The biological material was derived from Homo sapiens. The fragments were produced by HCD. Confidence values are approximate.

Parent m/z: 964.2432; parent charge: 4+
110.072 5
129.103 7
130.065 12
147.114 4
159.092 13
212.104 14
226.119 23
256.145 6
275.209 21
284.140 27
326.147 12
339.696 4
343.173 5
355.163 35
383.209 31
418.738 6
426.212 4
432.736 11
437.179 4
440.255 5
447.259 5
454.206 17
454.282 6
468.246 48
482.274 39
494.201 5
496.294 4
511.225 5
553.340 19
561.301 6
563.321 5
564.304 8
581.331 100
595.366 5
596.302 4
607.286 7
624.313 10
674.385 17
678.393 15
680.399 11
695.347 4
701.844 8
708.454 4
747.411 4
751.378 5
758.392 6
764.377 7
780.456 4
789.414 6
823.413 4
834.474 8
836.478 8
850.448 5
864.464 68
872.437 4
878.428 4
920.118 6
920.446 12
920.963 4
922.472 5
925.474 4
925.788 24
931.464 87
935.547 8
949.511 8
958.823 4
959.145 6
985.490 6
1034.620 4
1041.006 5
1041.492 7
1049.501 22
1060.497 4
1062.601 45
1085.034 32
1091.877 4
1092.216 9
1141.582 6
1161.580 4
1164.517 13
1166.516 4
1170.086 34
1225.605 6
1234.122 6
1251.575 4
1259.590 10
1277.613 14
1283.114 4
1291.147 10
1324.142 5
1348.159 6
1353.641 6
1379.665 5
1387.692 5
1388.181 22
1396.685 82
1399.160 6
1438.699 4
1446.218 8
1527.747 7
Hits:
1. PQELLPWVVPNNQGIAQEEALHLIDEMDLNGDKK (prob. 0.99)
Modified residues: none
Share of listed intensity explained: 76%
Species: Homo sapiens
Neutral mass: 3852.944 Da
Interpreted peaks:
147.11 y_1
275.21 y_2
447.26 y_4
561.30 y_5
674.39 y_6
789.41 y_7
920.45 y_8
1049.50 y_9
1164.52 y_10
1277.61 y_11
1527.75 y_13
764.38 y_13^2+
920.96 y_16^2+
985.49 y_17^2+
1085.03 y_19^2+
1141.58 y_20^2+
1170.09 y_21^2+
1234.12 y_22^2+
1291.15 y_23^2+
1348.16 y_24^2+
1396.69 y_25^2+
931.46 y_25^3+
1446.22 y_26^2+
1091.88 y_29^3+
226.12 b_2
355.16 b_3
468.25 b_4
581.33 b_5
678.39 b_6
864.46 b_7
1062.60 b_9
129.10 y_1-H2O
1259.59 y_11-H2O
1041.01 y_18-NH3^2+
1161.58 y_21-NH3^2+
1225.61 y_22-NH3^2+
1387.69 y_25-H2O^2+
1388.18 y_25-NH3^2+
563.32 b_5-H2O
564.30 b_5-NH3
440.26 a_4
553.34 a_5
212.10 internal-PN
256.15 internal-PW-CO
284.14 internal-PW
326.15 internal-PNN
383.21 internal-PWV
454.21 internal-PNNQ
496.29 internal-LPWV
511.23 internal-PNNQG
624.31 internal-PNNQGI
110.07 imm(H)
159.09 imm(W)
1092.22 y_29^3+ iso1